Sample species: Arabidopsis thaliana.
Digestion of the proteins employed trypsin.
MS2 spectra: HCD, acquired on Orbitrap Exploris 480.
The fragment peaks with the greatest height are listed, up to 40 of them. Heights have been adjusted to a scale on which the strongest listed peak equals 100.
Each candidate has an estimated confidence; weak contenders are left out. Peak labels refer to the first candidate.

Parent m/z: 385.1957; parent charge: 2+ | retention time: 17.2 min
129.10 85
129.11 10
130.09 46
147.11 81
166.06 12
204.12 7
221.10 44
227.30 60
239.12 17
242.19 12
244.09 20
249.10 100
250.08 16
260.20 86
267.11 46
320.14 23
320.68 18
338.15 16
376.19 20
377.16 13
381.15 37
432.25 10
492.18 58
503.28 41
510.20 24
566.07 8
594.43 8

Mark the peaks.
ion	m/z
y(1)	147.11
y(2)	260.20
y(4)	432.25
y(5)	503.28
y(6)^2	320.68
b(2)	267.11
b(3)	338.15
b(5)	510.20
y(1)-18	129.10
y(1)-17	130.09
y(2)-18	242.19
b(2)-18	249.10
b(3)-18	320.14
b(4)-18	377.16
b(5)-18	492.18
a(2)	239.12
prec-18^2	376.19
internal-AGD	244.09
internal-HAGD	381.15

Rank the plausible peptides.
EHAGDLK (firm)